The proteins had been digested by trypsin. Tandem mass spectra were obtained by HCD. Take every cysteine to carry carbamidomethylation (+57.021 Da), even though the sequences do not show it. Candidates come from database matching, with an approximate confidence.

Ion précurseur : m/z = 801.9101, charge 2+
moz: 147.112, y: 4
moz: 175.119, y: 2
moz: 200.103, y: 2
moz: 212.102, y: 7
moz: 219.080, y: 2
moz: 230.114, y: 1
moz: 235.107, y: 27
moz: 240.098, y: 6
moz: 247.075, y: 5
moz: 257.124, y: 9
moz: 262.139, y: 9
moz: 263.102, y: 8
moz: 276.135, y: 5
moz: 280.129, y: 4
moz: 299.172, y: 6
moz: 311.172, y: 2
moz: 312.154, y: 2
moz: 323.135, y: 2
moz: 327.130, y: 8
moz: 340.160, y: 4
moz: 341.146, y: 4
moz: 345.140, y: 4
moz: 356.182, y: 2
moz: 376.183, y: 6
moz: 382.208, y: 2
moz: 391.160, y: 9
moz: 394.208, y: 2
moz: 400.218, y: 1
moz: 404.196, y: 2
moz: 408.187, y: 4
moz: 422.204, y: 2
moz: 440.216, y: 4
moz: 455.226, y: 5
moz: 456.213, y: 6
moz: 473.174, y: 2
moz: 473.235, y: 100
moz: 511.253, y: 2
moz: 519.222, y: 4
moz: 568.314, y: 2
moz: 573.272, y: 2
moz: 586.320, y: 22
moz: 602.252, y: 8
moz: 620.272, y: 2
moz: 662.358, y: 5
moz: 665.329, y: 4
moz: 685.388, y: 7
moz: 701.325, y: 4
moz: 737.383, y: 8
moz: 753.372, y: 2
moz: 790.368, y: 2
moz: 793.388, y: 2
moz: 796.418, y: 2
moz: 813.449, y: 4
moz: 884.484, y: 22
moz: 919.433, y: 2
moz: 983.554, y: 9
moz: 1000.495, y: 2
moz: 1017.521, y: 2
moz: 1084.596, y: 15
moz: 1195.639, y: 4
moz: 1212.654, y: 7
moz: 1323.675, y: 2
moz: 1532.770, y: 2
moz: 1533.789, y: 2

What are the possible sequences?
DFQQTVAQVLPNDK - 99%

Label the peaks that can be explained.
147.112 y1, 200.103 AQ internal, 212.102 PN internal, 230.114 QT internal, 235.107 a2, 257.124 QQ internal, 262.139 y2, 263.102 b2, 276.135 FQ internal, 299.172 VAQ internal, 327.130 PND internal, 376.183 y3, 391.160 b3, 400.218 QTVA internal, 404.196 FQQ internal, 440.216 LPND internal, 455.226 y4-H2O, 456.213 y4-NH3, 473.235 y4, 519.222 b4, 568.314 y5-H2O, 586.320 y5, 602.252 b5-H2O, 620.272 b5, 662.358 y12-NH3^2, 685.388 y6, 701.325 b6-H2O, 790.368 b7, 793.388 precursor-NH3^2, 796.418 y7-NH3, 813.449 y7, 884.484 y8, 983.554 y9, 1084.596 y10, 1195.639 y11-NH3, 1212.654 y11, 1323.675 b12-H2O

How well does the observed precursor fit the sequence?
The calculated m/z is 801.9097, so the error is +0.4 ppm.

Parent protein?
Outer membrane lipoprotein BamD-like domain-containing protein (B9G79_08635, A0A1Z3N855, Bdellovibrio bacteriovorus), residues 63 to 76.

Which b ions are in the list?
b2, b3, b4, b5 and b7.